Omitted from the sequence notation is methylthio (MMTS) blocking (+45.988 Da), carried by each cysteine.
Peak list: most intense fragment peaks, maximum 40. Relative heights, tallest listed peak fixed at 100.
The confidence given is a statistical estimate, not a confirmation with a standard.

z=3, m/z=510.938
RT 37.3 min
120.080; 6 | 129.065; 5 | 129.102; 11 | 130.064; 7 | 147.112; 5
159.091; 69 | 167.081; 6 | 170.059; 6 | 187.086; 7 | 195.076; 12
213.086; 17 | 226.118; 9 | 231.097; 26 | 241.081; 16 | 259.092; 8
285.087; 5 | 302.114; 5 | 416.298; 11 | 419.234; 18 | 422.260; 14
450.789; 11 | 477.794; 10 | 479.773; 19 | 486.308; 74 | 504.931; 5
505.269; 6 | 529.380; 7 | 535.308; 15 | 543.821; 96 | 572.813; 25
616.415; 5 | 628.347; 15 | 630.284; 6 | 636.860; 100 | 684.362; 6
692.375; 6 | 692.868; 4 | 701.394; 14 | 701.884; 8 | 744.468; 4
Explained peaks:
m/z 147.112: y1 +K
m/z 416.298: y3 +IR
m/z 529.380: y4 +I
m/z 616.415: y5 +S
m/z 744.468: y6 +Q
m/z 450.789: y7^2 +R
m/z 486.308: y8^2 +A
m/z 543.821: y9^2 +D
m/z 636.860: y10^2 +W
m/z 259.092: b2 +EE
m/z 129.102: y1-H2O
m/z 477.794: y8-NH3^2
m/z 535.308: y9-NH3^2
m/z 628.347: y10-NH3^2
m/z 692.375: y11-H2O^2
m/z 692.868: y11-NH3^2
m/z 241.081: b2-H2O
m/z 231.097: a2
m/z 504.931: p-H2O^3
m/z 302.114: int. WD
m/z 159.091: W immonium
m/z 505.269: p-H2O^3 isotope
Sequence: EEWDARQSIIRK
Confidence: confident
Modified residues: none; Formula: C66H107N21O21; Explained intensity: 73%; Backbone bonds with an ion: 9 of 11; Neutral mass: 1529.792 Da; Residues whose order the peaks leave open: I10-R11

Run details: Sample origin: Homo sapiens. Recorded for this sample: strain: MDA-MB-231; material: cell lysate; treatment: sodium hydrosulfide (NaHS); dose: 100 nM for 30 min; extract: anti-PKM2 immunoprecipitation. The enzyme used for digestion was trypsin. The data were collected using HCD fragmentation.